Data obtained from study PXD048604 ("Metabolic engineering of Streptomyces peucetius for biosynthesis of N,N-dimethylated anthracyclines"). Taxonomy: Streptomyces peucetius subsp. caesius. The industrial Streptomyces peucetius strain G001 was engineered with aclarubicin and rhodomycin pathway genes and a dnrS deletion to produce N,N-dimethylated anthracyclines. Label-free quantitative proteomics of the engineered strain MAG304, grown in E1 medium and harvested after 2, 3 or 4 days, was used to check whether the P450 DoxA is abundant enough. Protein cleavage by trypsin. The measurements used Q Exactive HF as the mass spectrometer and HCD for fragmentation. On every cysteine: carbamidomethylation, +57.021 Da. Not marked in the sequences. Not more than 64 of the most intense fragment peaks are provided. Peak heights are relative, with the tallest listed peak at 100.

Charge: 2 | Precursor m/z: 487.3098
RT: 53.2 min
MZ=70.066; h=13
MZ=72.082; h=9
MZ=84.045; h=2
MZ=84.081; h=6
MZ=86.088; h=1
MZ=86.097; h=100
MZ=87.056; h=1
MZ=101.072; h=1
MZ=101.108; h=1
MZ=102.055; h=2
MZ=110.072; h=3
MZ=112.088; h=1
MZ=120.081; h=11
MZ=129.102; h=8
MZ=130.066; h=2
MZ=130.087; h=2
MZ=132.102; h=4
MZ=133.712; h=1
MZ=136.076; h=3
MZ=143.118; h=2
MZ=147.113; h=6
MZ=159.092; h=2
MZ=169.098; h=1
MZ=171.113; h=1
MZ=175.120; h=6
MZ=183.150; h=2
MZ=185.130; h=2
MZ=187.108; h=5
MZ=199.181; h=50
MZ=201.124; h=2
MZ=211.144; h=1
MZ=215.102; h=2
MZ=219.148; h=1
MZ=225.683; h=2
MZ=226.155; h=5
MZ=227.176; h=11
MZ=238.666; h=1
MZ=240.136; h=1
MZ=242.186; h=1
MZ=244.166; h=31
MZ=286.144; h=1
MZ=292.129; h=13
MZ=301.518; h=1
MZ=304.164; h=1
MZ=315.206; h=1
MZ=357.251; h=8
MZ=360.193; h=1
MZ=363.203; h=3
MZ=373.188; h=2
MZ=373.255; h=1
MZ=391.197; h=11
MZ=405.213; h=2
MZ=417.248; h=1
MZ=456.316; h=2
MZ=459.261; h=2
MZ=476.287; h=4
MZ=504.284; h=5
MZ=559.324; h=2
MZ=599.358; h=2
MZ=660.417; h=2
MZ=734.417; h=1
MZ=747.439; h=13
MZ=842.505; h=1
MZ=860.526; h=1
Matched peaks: [(147.113, "y1"), (244.166, "y2"), (357.251, "y3"), (456.316, "y4"), (660.417, "y6"), (747.439, "y7"), (860.526, "y8"), (227.176, "b2"), (129.102, "y1-H2O"), (130.087, "y1-NH3"), (226.155, "y2-H2O"), (842.505, "y8-H2O"), (599.358, "b6-H2O"), (199.181, "a2"), (183.150, "LP-CO internal"), (201.124, "LS internal"), (211.144, "LP internal"), (292.129, "SGF internal"), (304.164, "GFV internal"), (391.197, "SGFV internal"), (405.213, "LSGF internal"), (417.248, "GFVL internal"), (70.066, "P immonium"), (72.082, "V immonium"), (84.081, "K-NH3 immonium"), (86.097, "L/I immonium"), (101.108, "K immonium"), (120.081, "F immonium")]
Putative peptide: LLSGFVLPK - very strong, 99%
PTMs: none
Monoisotopic mass: 972.6008 Da
Mass error: +4.4 ppm
Intensity explained: 81%
Source protein: HpcH/HpaI aldolase/citrate lyase family protein (OGH68_10675, A0ABY6I4K9)
Protein positions: 124-132
Organism: Streptomyces peucetius
Measured neutral mass: 972.605 Da
Order not shown by the fragments: G4-F5